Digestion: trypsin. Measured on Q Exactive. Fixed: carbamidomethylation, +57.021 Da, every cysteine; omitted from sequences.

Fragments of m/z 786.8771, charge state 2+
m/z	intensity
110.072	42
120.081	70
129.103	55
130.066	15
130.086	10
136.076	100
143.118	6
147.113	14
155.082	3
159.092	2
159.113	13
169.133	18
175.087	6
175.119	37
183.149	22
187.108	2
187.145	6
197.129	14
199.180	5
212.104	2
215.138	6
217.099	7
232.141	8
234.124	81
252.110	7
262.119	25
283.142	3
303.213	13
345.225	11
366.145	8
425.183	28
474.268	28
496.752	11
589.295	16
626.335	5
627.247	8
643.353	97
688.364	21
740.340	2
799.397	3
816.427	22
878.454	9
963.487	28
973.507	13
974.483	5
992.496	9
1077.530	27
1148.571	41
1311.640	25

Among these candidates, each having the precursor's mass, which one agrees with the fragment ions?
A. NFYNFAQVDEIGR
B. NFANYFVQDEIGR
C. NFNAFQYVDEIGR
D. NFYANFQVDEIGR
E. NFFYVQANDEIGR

Choice D (NFYANFQVDEIGR).

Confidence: very high, 99%
Peak annotations: [(120.081, "Imm-F"), (136.076, "Imm-Y"), (175.119, "y1"), (232.141, "y2"), (234.124, "a2"), (262.119, "b2"), (345.225, "y3"), (425.183, "b3"), (474.268, "y4"), (589.295, "y5"), (688.364, "y6"), (799.397, "y7-NH3"), (816.427, "y7"), (963.487, "y8"), (1077.530, "y9"), (1148.571, "y10"), (1311.640, "y11")]